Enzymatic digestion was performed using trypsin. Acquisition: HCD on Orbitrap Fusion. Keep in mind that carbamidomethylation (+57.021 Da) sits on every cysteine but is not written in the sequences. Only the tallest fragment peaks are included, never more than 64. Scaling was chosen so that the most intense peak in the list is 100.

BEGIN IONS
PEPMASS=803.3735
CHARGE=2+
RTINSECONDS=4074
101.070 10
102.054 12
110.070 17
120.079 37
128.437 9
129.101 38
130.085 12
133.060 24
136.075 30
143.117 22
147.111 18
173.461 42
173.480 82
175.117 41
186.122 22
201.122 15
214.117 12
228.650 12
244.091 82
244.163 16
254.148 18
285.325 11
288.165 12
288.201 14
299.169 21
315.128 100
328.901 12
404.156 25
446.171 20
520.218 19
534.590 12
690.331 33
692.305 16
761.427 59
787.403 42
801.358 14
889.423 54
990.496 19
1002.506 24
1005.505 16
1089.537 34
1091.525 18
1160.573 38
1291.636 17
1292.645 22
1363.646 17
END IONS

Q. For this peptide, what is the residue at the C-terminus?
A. K, that is, lysine.

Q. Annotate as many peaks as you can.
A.
- 147.111: y1+ +K
- 520.218: y4+ +EDE
- 690.331: y6+ +GI
- 889.423: y8+ +AQ
- 1002.506: y9+ +L
- 1089.537: y10+ +S
- 1160.573: y11+ +A
- 1291.636: y12+ +M
- 244.091: b2+ +DQ
- 315.128: b3+ +A
- 446.171: b4+ +M
- 129.101: y1-H2O+
- 130.085: y1-NH3+
- 801.358: y7-NH3+
- 299.169: QGI internal
- 101.070: immonium Q
- 102.054: immonium E
- 1292.645: y12+ 13C

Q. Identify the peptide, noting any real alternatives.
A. DQAMASLAQGIEDEK
Confidence: firm